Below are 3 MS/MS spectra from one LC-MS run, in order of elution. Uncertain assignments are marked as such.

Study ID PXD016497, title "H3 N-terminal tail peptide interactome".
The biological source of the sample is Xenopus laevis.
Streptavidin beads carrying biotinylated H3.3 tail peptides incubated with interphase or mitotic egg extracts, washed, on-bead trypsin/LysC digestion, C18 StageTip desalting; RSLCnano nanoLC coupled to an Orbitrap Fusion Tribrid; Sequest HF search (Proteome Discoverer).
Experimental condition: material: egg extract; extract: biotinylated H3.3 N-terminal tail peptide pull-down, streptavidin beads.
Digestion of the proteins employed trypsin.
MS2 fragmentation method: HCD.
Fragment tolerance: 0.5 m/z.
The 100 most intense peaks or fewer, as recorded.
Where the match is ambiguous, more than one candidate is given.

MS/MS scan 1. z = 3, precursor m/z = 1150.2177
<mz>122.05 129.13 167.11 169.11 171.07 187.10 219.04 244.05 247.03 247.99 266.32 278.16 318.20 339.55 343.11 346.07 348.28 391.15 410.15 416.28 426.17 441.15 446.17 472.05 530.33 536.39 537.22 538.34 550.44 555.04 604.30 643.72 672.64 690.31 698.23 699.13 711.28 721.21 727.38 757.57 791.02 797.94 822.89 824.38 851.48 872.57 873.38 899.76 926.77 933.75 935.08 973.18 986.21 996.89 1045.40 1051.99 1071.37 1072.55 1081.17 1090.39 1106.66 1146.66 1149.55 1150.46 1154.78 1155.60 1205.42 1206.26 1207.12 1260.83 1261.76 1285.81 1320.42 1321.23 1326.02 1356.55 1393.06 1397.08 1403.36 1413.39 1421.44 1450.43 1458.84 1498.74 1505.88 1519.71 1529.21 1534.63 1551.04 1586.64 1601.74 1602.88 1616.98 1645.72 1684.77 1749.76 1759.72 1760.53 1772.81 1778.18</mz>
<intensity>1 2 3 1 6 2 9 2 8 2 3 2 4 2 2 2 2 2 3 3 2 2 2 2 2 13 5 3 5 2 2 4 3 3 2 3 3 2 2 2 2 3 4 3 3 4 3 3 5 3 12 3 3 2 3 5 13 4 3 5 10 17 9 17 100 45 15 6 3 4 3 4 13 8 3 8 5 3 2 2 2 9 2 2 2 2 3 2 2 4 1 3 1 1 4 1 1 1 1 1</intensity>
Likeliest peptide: VFTSDSTATETPPSGTPQGETALTPEENREGIK at M+1, less likely; or VFTSDSTATETPPSGTPQ[+0.9840]GETALTPEENREGIK, less likely; or VFTSDSTATETPPSGTPQGETALTPEEN[+0.9840]REGIK, less likely
Assigned peaks (top candidate): a2+ at 219.04, b2+ at 247.03, y4+ at 446.17, y9++ at 536.39, y6-H2O+ at 698.23, y17++ at 935.08, y9+ at 1071.37, y9+ isotope at 1072.55, y22++ at 1154.78, y23++ at 1205.42, y25++ at 1320.42, y12+ at 1356.55, y27-H2O++ at 1397.08, b14+ at 1421.44, y14+ at 1586.64

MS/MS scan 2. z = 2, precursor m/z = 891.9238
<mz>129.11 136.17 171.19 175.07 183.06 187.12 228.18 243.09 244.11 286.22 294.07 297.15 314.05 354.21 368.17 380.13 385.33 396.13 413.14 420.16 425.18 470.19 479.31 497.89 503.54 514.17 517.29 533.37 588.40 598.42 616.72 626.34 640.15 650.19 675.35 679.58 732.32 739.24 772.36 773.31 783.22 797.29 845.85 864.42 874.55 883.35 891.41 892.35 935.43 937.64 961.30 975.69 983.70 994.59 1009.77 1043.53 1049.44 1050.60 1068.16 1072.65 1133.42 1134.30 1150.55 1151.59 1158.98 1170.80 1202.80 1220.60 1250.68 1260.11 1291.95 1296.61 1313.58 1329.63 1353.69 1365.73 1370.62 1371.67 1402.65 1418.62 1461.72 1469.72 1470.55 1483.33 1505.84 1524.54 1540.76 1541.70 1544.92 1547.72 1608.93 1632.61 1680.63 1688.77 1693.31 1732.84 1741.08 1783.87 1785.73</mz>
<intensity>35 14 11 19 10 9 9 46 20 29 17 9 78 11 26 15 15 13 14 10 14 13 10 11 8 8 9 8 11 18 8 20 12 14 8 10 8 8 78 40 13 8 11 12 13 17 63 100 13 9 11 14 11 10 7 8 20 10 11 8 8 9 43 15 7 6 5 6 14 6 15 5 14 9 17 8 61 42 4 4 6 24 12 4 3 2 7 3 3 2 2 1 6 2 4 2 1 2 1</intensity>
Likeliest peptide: GANAVGYTNYPD[-18.0106]NAVFK, highly likely
Error: -2.4 ppm
Backbone bonds with an ion: 10 of 16
Assigned peaks: b2+ or y1-H2O+ at 129.11, Imm-Y at 136.17, b3+ at 243.09, a4+ at 286.22, y2+ at 294.07, b4-NH3+ at 297.15, b4+ at 314.05, b5-NH3+ at 396.13, b5+ at 413.14, b6+ at 470.19, y6+ at 675.35, y7+ at 772.36, y7+ isotope at 773.31, y8+ at 935.43, y9+ at 1049.44, y9+ isotope at 1050.60, y10+ at 1150.55, y10+ isotope at 1151.59, y11-NH3+ at 1296.61, y11+ at 1313.58, y12+ at 1370.62, y12+ isotope at 1371.67, a15+ at 1461.72, y13+ at 1469.72, y13+ isotope at 1470.55, y14+ at 1540.76, y14+ isotope at 1541.70

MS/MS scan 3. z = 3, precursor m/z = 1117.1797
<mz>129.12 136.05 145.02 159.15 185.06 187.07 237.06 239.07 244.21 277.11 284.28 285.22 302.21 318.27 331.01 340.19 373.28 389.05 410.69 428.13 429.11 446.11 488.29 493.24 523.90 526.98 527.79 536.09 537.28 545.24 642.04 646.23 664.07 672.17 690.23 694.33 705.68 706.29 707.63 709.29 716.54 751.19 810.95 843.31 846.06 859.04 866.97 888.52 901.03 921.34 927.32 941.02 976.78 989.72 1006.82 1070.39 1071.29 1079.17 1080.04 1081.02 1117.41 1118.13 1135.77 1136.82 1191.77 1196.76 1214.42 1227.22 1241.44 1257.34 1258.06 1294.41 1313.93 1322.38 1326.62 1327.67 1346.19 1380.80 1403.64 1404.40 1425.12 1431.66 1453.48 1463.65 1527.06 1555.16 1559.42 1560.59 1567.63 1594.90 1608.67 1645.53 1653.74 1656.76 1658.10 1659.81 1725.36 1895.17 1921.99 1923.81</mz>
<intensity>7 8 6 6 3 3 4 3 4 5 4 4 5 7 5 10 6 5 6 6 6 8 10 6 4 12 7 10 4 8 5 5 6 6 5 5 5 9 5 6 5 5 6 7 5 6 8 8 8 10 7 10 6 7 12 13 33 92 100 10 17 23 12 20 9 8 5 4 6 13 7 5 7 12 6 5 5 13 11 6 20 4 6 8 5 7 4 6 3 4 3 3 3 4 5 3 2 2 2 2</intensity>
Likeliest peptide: SGN[+0.9840]ADVYENEIPGGQYTNLHFQAHSMGLGNK, highly likely
Error: +2.0 ppm
Backbone bonds with an ion: 12 of 30
Assigned peaks: y1-H2O+ at 129.12, Imm-Y at 136.05, b2+ at 145.02, y3+ at 318.27, b4+ at 331.01, b5-H2O+ at 428.13, b5+ at 446.11, y5+ at 488.29, b6-H2O+ at 526.98, b6+ at 545.24, b7-H2O+ at 690.23, y7+ at 706.29, y8+ at 843.31, y20-H2O++ or y20-NH3++ at 1070.39, y20++ at 1079.17, b10+ at 1080.04, y21++ at 1135.77, y23++ at 1257.34, y12+ at 1326.62, y12+ isotope at 1327.67, y25++ at 1403.64, b26++ at 1431.66